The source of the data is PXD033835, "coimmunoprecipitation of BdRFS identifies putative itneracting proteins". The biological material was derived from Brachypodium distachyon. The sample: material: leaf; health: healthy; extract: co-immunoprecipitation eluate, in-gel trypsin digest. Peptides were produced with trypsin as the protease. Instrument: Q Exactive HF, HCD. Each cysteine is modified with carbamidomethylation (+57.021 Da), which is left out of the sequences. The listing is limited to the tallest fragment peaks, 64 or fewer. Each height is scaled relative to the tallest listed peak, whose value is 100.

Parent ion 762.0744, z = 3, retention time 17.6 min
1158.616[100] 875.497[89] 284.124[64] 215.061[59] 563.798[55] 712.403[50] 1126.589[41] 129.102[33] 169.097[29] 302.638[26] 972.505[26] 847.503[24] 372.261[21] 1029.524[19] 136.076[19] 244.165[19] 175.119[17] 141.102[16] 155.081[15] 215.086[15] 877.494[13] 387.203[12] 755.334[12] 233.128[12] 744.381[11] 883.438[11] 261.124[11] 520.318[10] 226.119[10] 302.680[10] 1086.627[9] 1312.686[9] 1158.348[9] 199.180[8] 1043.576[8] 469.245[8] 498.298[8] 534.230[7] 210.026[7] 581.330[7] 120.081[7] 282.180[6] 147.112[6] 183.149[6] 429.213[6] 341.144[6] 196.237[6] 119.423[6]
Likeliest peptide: LRVETYIPADPGPYPQDKPK
Assignment confidence: confident
Mods: none
Formula: C105H162N26O31
Monoisotopic mass: 2283.1899 Da
Error: +5.0 ppm
Cleavages seen: 10 of 19
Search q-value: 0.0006
Protein: Intron-binding protein aquarius (LOC100828122, I1H4Y2)
Residues: 847-866
Measured neutral mass: 2283.201 Da
Order taken from the database: L1-E4, T5-I7, P8-A9, P13-Y14, P15-D17
Peak identities: [(1158.616, "b10"), (875.497, "b7"), (284.124, "PAD internal"), (563.798, "y10^2"), (712.403, "y6"), (1126.589, "y10"), (129.102, "y1-H2O"), (169.097, "PA internal"), (972.505, "y8"), (847.503, "a7"), (372.261, "y3"), (1029.524, "y9"), (136.076, "Y immonium"), (244.165, "y2"), (141.102, "PA-CO internal"), (155.081, "PG internal"), (233.128, "PY-CO internal"), (261.124, "PY internal"), (226.119, "PQ internal"), (1312.686, "b12"), (1043.576, "b9"), (498.298, "b4"), (581.330, "b5-H2O"), (282.180, "IPA internal"), (147.112, "y1"), (341.144, "PQD internal")]